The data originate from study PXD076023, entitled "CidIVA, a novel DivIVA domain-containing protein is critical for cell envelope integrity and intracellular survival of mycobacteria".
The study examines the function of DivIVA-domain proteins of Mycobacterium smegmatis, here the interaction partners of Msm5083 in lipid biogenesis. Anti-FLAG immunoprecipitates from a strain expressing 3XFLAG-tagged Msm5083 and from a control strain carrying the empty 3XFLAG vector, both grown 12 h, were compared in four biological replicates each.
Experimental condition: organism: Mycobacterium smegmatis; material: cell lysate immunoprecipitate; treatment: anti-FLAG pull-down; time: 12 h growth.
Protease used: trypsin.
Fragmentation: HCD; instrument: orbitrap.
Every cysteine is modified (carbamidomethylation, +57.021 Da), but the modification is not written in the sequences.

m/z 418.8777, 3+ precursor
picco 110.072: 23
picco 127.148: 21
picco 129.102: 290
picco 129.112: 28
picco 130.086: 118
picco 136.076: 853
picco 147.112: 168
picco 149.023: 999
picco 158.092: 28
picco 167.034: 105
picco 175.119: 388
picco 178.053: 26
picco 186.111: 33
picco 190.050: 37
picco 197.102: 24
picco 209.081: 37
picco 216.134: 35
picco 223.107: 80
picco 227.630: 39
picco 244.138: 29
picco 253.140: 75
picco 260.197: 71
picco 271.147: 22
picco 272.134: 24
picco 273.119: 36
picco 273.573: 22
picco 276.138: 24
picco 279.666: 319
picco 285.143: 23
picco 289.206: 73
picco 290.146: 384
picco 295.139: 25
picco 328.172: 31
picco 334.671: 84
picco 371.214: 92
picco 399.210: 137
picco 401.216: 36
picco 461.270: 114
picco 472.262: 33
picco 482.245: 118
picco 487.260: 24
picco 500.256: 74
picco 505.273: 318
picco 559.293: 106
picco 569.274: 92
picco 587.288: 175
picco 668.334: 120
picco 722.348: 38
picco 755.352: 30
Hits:
- GRGGATSYSKDR: confident, 99%
Modified residues: none
Elemental formula: C50H83N19O19
Intensity explained: 56%
Observed mass: 1253.611 Da
Fragment assignments: 136.08 = imm Y; 175.12 = y1; 290.15 = y2; 505.27 = y4; 587.29 = b7; 399.21 = b5; 668.33 = y5; 482.25 = b6-H2O; 559.29 = a7; 371.21 = a5; 569.27 = b7-H2O; 334.67 = y5²⁺; 253.14 = y4²⁺; 500.26 = b6; 273.12 = y2-NH3; 401.22 = y3-NH3; 216.13 = int. SK; 472.26 = a6; 328.17 = b4; 244.14 = y4-H2O²⁺; 129.11 = imm R; 158.09 = y1-NH3; 197.10 = b2-NH3; 272.13 = y2-H2O; 487.26 = y4-H2O; 285.14 = b7-H2O²⁺; 271.15 = b3